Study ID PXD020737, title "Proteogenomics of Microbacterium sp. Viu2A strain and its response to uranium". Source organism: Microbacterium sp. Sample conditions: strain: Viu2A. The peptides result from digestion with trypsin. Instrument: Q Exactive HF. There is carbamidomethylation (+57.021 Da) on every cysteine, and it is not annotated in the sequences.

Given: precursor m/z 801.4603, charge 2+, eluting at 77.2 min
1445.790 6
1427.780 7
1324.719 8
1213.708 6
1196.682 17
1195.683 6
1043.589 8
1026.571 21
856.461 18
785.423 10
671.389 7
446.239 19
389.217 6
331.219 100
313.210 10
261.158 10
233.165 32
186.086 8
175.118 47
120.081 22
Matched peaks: 331.22 is y2; 175.12 is y1; 233.17 is a2; 120.08 is immonium F; 1026.57 is y10-NH3; 446.24 is b4; 856.46 is y8-NH3; 1196.68 is y12-NH3; 313.21 is y2-H2O; 785.42 is y7-NH3; 261.16 is b2; 1043.59 is y10; 186.09 is int. QG; 1324.72 is y13-NH3; 1427.78 is b14; 671.39 is y13^2; 389.22 is b3; 1195.68 is y12-H2O; 1213.71 is y12
Possible identities:
1) FIQGLGLAGVTVDRR, 90%
Modifications: none
Elemental formula: C71H120N22O20
Calculated mass: 1600.9049 Da
Precursor error: +0.7 ppm
Explained intensity: 98%
Bonds covered: 6 of 14
Protein: 50S ribosomal protein L20 (rplT, A0ACD4B9R3)
Position in protein: 79-93
Measured neutral mass: 1600.906 Da